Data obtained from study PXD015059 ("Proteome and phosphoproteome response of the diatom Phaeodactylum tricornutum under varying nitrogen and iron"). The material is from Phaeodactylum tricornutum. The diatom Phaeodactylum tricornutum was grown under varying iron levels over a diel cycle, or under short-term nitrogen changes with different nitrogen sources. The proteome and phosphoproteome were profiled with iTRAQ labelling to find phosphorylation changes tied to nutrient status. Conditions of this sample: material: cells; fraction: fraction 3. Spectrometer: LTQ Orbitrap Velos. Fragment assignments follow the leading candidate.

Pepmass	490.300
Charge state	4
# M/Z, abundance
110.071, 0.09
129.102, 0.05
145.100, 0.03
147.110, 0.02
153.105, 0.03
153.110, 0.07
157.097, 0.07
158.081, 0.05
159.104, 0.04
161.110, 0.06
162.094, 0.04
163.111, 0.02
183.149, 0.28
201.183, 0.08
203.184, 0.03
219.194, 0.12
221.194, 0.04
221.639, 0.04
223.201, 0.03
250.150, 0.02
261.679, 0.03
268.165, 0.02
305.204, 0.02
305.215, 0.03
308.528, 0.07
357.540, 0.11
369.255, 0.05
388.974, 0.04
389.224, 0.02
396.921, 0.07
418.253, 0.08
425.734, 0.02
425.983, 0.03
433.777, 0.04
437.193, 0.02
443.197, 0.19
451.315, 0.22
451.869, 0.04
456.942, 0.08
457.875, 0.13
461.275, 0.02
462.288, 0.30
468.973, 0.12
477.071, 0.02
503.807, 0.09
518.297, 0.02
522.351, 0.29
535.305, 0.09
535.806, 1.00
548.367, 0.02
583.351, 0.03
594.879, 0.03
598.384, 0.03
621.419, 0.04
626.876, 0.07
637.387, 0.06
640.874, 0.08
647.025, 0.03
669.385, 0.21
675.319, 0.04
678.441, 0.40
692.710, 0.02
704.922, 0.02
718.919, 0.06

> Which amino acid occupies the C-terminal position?
Lysine, written K.

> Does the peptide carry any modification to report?
The answer is yes: an iTRAQ 8-plex tag on the N-terminus, an iTRAQ 8-plex tag on K1, oxidation on M4 and an iTRAQ 8-plex tag on K10.

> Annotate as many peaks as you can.
451.315 [y1 +K(+304.21)]; 522.351 [y2 +A]; 261.679 [y2^2]; 621.419 [y3 +V]; 678.441 [y4 +G]; 369.255 [b1^2 +(+304.21)-K(+304.21)]; 433.777 [b2^2 +E]; 462.288 [b3^2 +G]; 535.806 [b4^2 +M(+15.99)]; 640.874 [b6^2 +PI]; 669.385 [b7^2 +G]; 718.919 [b8^2 +V]; 129.102 [int GV-CO]; 157.097 [int GV]; 268.165 [int PIG]; 305.215 [cleaved tag]

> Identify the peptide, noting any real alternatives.
(+304.21)-K(+304.21)EGM(+15.99)PIGVAK(+304.21)
Estimated confidence: near certain, 98%
Other candidates: none

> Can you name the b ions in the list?
b1, b2, b3, b4, b6, b7 and b8.